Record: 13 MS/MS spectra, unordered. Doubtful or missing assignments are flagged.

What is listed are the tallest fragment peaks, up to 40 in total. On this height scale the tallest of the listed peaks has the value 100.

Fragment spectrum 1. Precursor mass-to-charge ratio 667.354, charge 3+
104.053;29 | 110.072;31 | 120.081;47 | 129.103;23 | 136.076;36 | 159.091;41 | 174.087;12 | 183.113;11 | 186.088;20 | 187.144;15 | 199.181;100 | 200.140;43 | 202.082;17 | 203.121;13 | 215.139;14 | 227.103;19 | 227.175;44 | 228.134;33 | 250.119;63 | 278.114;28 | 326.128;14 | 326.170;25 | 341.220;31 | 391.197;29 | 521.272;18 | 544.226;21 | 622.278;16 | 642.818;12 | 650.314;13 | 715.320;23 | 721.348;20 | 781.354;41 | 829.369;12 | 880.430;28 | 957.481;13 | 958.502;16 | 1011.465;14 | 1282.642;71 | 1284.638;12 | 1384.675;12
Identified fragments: none
Peptide call: unknown

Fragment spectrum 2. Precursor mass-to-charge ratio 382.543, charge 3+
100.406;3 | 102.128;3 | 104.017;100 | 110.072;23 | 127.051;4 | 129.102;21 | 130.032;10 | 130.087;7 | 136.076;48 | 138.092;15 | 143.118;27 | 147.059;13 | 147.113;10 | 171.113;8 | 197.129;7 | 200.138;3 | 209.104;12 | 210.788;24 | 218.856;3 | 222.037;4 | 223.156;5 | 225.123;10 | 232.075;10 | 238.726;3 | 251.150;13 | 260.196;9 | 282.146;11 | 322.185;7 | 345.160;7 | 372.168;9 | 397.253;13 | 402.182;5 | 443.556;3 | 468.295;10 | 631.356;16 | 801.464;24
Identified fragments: 147.113: y1; 260.196: y2; 397.253: y3; 468.295: y4; 631.356: y5; 801.464: y7; 232.075: b2; 345.160: b3; 402.182: b4; 129.102: y1-18; 130.087: y1-17; 147.059: a1; 322.185: int AHL; 372.168: int YAH; 110.072: H immonium; 136.076: Y immonium
Peptide call: C[+71.0371]GIGLYAHLK 90%
Protein match: Glutamate synthase [NADPH] large chain (gltA, P39812)

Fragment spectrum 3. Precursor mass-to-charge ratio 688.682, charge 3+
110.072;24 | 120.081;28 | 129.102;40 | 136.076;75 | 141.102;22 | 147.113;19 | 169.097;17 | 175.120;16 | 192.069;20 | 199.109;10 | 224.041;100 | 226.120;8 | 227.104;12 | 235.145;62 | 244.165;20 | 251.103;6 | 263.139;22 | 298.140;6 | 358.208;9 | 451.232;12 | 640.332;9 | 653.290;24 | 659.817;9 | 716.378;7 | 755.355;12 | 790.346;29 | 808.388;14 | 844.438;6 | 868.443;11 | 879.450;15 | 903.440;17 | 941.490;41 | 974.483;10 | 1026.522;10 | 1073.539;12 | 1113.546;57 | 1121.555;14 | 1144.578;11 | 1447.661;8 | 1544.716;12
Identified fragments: 147.113: y1; 244.165: y2; 358.208: y3; 716.378: y6; 844.438: y7; 941.490: y8; 974.483: b9; 1121.555: b10; 129.102: y1-18; 141.102: b3-18^2; 120.081: F immonium
Peptide call: KAVKEDTSDFPQNMLNPK as its M+2 isotope 90%
Theoretical neutral mass: 2061.0201 Da
Bonds covered: 7 of 17
Protein match: Chromosomal replication initiator protein DnaA (dnaA, P05648)
Order not shown by the fragments: K1-D9, N13-L15

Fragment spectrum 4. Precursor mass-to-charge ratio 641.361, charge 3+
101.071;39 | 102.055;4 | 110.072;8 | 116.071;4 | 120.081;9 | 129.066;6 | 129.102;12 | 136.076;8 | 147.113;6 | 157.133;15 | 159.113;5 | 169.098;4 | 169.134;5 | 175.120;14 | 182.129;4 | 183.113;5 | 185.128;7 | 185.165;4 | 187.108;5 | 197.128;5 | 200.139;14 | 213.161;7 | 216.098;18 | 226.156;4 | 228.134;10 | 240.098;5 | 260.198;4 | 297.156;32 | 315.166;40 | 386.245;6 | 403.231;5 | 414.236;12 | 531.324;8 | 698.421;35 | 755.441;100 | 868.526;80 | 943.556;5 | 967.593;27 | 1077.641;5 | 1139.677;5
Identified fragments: 175.120: y1; 403.231: y3; 531.324: y4; 943.556: y8; 1139.677: y10; 185.128: b2; 315.166: y5-17^2; 414.236: y7-17^2; 157.133: a2; 101.071: Q immonium; 102.055: E immonium
Peptide call: ALEQNLNPVVVVN[Deamidated]KIDR 75%

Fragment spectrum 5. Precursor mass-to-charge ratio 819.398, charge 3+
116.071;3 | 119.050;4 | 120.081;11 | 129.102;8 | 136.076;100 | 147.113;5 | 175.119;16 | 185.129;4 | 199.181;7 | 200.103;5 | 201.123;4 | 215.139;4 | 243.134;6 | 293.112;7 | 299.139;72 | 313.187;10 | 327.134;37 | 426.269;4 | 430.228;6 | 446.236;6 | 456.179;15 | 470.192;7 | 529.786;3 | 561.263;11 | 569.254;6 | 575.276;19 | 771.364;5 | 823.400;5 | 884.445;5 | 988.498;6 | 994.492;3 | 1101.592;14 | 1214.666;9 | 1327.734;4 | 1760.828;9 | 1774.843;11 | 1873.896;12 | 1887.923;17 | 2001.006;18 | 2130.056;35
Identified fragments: 175.119: y1; 446.236: y4; 575.276: y5; 823.400: y14^2; 1774.843: y15; 1887.923: y16; 2001.006: y17; 2130.056: y18; 327.134: b2; 456.179: b3; 569.254: b4; 771.364: y13-17^2; 299.139: a2; 215.139: int EL-28; 243.134: int EL; 293.112: int YE; 136.076: Y immonium
Peptide call: YYELIESEELDRILDEGAE[Methyl]R 20% or YYELIESE[Methyl]ELDRILDEGAER 5% or YYELIESEE[Methyl]LDRILDEGAER 5%

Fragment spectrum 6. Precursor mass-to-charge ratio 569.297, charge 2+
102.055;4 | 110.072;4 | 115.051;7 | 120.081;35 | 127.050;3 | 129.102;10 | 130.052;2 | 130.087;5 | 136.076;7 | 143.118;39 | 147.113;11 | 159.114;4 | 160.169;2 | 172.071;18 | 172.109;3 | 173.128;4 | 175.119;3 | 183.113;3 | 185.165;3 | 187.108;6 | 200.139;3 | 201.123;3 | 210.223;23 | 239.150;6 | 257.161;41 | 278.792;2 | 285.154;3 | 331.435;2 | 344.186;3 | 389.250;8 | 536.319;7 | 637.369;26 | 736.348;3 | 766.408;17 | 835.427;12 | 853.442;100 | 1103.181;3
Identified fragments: 389.250: y3; 536.319: y4; 637.369: y5; 766.408: y6; 853.442: y7; 115.051: b2; 172.071: b3; 285.154: b4; 172.109: y1-17; 835.427: y7-18; 257.161: a4; 173.128: int IS-28; 183.113: int IS-18; 201.123: int IS; 102.055: E immonium; 120.081: F immonium
Peptide call: GGGISETFTVR[Methyl] 80%

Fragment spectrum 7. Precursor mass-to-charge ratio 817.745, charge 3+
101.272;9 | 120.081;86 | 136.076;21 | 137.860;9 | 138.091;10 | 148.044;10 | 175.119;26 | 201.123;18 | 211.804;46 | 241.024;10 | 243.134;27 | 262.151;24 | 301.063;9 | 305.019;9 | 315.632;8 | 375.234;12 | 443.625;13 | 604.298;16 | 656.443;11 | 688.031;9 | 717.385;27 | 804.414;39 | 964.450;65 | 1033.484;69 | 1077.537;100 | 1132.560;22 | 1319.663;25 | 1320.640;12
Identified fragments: none
Peptide call: not identified

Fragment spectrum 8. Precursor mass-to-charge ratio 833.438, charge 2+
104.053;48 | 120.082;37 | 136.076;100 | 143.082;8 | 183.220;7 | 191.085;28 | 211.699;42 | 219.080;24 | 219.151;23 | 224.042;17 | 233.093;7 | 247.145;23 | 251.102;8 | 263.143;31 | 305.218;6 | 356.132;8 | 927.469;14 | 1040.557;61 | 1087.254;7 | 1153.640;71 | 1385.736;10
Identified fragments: 263.143: y2; 247.145: b2; 927.469: b10; 1040.557: b11; 1153.640: b12; 1385.736: b14-18; 219.151: a2; 191.085: int SM-28; 219.080: int SM; 233.093: int YS-18; 251.102: int YS; 104.053: M immonium; 120.082: F immonium; 136.076: Y immonium
Peptide call: FVLSAGHGSALLYSML 90%
Theoretical neutral mass: 1664.8596 Da
Bonds covered: 5 of 15
Protein match: Transketolase (tkt, P45694)
Order not shown by the fragments: F1-V2, L3-A10, Y13-S14, M15-L16

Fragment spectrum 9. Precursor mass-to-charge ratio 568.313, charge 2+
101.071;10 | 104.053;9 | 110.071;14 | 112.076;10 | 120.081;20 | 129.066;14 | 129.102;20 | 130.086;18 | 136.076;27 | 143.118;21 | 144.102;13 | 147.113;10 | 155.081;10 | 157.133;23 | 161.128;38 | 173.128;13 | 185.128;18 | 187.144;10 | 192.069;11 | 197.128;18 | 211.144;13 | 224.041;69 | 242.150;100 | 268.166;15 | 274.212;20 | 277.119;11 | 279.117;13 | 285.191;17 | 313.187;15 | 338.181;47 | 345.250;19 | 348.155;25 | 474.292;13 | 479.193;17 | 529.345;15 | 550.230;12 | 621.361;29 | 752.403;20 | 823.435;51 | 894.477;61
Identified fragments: none
Peptide call: unknown

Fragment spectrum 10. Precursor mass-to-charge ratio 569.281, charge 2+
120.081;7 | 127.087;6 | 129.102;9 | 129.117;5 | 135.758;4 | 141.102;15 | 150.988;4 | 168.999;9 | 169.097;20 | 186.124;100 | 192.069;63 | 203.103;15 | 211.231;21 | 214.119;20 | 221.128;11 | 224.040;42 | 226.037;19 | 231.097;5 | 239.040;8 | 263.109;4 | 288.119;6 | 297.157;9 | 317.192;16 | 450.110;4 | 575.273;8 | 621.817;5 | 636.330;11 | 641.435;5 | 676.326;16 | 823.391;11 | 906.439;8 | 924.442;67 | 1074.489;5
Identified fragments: 317.192: y2; 575.273: y4; 676.326: y5; 823.391: y6; 924.442: y7; 214.119: b2; 906.439: y7-18; 297.157: b3-18; 186.124: a2; 203.103: int TE-28; 231.097: int TE; 120.081: F immonium
Peptide call: NVTFTEEQR[Methyl] 40% or NVTFTE[Methyl]EQR 25% or NVTFTEE[Methyl]QR 25%
Protein match: DNA-directed RNA polymerase subunit beta' (rpoC, P37871)

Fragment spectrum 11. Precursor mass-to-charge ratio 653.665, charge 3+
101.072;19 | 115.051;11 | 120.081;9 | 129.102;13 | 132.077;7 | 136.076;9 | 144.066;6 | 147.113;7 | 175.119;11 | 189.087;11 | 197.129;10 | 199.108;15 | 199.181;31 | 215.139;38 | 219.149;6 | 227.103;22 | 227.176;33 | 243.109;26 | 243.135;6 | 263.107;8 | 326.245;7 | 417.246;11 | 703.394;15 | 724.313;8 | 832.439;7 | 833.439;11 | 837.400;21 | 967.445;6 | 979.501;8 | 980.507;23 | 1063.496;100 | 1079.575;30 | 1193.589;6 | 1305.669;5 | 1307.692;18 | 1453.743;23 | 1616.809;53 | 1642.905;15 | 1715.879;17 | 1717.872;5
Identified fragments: 175.119: y1; 417.246: y3; 1193.589: y9; 1453.743: y11; 1616.809: y12; 1715.879: y13; 115.051: b2; 243.109: b3; 101.072: Q immonium; 120.081: F immonium; 136.076: Y immonium
Peptide call: GGQVYFLYNRVEDIER as its M+1 isotope 85%
Theoretical neutral mass: 1956.9694 Da
Bonds covered: 7 of 15
Protein match: Transcription-repair-coupling factor (mfd, P37474)
Order not shown by the fragments: F6-L7, Y8-D13, I14-E15

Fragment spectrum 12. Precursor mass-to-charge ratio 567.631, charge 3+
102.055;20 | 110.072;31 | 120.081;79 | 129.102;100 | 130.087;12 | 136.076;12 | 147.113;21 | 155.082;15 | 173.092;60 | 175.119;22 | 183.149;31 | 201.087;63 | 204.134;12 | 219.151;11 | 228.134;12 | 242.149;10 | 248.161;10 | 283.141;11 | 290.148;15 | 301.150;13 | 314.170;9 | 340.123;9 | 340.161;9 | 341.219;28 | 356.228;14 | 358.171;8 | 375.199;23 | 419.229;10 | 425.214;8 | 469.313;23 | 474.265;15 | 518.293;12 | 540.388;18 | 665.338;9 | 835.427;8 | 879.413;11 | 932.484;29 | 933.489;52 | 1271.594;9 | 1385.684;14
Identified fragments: 147.113: y1; 248.161: y2; 356.228: b3; 469.313: b4; 879.413: b8; 129.102: y1-18; 130.087: y1-17; 173.092: y3-17^2; 341.219: int VQL; 120.081: F immonium
Peptide call: KVQLVGDDLFVTNTK, carrying an aluminium ion in place of three protons (+23.958 Da) at an undetermined site 40%

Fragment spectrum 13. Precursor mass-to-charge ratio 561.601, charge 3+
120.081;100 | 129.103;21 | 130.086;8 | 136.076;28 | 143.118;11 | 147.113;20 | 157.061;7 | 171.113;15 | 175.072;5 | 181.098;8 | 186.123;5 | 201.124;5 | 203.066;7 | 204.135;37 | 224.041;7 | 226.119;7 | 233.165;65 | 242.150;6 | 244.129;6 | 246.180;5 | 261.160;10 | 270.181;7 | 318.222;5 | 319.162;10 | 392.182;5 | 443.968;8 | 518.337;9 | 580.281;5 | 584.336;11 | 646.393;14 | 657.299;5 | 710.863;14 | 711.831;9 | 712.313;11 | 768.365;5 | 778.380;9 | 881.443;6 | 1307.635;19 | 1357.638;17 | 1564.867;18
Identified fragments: 147.113: y1; 204.135: y2; 319.162: y3; 768.365: y13^2; 261.160: b2; 129.103: y1-18; 130.086: y1-17; 186.123: y2-18; 233.165: a2; 242.150: int IQ; 120.081: F immonium; 136.076: Y immonium
Peptide call: FIYQDHIQM[Oxidation]TAN[Deamidated]GK 65%

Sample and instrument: The specimen is from Bacillus subtilis subsp. subtilis str. 168. Digestion: trypsin. The data come from Q Exactive.